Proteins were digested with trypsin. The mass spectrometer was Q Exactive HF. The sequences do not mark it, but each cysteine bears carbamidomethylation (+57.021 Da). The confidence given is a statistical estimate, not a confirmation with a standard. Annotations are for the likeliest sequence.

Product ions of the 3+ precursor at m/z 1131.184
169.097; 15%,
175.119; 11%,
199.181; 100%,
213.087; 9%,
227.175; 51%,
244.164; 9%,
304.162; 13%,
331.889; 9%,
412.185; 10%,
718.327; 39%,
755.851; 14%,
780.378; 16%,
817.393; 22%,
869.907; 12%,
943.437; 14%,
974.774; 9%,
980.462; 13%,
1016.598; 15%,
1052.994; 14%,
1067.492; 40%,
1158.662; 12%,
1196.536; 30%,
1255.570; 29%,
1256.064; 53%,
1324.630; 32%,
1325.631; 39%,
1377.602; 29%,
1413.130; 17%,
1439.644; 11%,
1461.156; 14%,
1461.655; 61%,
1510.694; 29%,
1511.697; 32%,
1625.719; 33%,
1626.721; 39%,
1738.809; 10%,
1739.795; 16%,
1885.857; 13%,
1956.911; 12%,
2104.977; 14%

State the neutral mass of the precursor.
3390.530 Da, i.e. (m/z − 1.00728) × 3.

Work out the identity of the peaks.
y1 +R = 175.119, y2 +E = 304.162, y5 +NYH = 718.327, y6 +V = 817.393, y7 +Y = 980.462, y8 +S = 1067.492, y9 +E = 1196.536, y10 +K = 1324.630, y11 +D = 1439.644, y12 +A = 1510.694, y12++ = 755.851, y13 +D = 1625.719, y14 +I = 1738.809, y14++ = 869.907, y15++ +F = 943.437, y16 +A = 1956.911, y21++ = 1255.570, y25++ = 1461.156, b2 +LL = 227.175, a2 = 199.181, int. PA = 169.097, int. DP = 213.087, int. PANE = 412.185, y21++ 13C = 1256.064, y10 13C = 1325.631, y12 13C = 1511.697, y13 13C = 1626.721

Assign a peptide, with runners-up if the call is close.
LLEDPANEGSFDFAFIDADKESYVNYHER [0.99]

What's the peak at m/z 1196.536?
m/z 1196.536, ion y9, the last 9 residues (ESYVNYHER), charge 1+.

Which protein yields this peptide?
Caffeoyl-CoA O-methyltransferase At4g26220 family (KK1_036852, A0A151RGJ5), residues 139 to 167.

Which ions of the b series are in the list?
b2.

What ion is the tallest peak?
m/z 199.181 corresponds to a2, i.e. the first 2 residues (LL), charge 1+, minus CO.